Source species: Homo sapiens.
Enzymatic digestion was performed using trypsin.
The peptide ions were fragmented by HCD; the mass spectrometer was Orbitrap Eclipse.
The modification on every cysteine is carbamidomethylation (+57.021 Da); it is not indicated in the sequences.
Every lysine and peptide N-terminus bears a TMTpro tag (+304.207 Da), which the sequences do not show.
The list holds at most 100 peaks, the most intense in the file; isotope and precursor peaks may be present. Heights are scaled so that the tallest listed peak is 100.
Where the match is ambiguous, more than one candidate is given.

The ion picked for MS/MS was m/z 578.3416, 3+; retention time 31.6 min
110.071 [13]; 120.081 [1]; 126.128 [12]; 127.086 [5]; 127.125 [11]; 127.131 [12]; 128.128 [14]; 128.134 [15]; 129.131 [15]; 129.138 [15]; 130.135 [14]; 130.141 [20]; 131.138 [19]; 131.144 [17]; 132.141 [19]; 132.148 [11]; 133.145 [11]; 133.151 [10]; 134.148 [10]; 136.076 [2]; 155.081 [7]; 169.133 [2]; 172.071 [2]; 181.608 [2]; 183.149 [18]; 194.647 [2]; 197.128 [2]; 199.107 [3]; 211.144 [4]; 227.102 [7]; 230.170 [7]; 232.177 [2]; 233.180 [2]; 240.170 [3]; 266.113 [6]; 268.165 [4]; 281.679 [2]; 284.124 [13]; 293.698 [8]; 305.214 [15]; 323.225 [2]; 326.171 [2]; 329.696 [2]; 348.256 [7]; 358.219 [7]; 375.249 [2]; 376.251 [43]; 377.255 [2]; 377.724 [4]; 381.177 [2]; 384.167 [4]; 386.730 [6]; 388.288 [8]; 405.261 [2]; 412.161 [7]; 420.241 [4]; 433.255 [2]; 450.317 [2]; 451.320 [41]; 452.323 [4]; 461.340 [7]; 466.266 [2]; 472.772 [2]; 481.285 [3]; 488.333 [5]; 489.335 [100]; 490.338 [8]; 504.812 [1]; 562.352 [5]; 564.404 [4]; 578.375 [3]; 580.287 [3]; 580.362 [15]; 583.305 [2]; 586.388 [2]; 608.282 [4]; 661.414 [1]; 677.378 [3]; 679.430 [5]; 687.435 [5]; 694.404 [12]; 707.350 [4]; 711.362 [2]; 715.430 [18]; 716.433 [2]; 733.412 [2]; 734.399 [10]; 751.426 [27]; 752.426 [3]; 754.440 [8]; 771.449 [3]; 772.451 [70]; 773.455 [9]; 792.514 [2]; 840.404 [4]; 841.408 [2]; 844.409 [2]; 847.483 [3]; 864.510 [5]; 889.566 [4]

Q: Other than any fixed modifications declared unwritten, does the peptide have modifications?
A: No, none.

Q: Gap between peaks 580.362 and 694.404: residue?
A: Observed difference: 114.042. Matching residue: asparagine (N). Residue mass: 114.043.

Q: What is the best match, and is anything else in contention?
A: {"ALPEGPLGNEK": "99%"}

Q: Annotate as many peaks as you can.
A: y1 at 451.32, y2 at 580.36, y3 at 694.40, y4 at 751.43, y5 at 864.51, y6²⁺ at 481.29, b1 at 376.25, b2 at 489.34, b3 at 586.39, b4 at 715.43, b5 at 772.45, y2-H2O at 562.35, y2-H2O²⁺ at 281.68, y3-NH3 at 677.38, y4-H2O at 733.41, y4-NH3 at 734.40, y5-NH3 at 847.48, y6-NH3²⁺ at 472.77, b5-H2O at 754.44, a1 at 348.26, a2 at 461.34, a4 at 687.44, int GP-CO at 127.09, int GP at 155.08, int GN at 172.07, int LP-CO at 183.15, int PE-CO at 199.11, int LP at 211.14, int PE at 227.10, int PEG-H2O at 266.11, int GPL at 268.17, int PEG at 284.12, int PEGP at 381.18, cleaved tag at 305.21, reporter at 126.13, reporter at 127.13, reporter at 127.13, reporter at 128.13, reporter at 128.13, reporter at 129.13, reporter at 129.14, reporter at 130.14, reporter at 130.14, reporter at 131.14, reporter at 131.14, reporter at 132.14, reporter at 132.15, reporter at 133.15, reporter at 133.15, reporter at 134.15, b1 M+1 at 377.26, y1 M+1 at 452.32, b2 M+1 at 490.34, b4 M+1 at 716.43, y4 M+1 at 752.43, b5 M+1 at 773.46

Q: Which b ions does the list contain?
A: b1, b2, b3, b4 and b5.

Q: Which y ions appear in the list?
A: y1, y2, y3, y4, y5 and y6.

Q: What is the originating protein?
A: Next to BRCA1 gene 1 protein (NBR1, Q14596), residues 679 to 689.

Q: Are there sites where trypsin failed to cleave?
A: Missed sites: 0.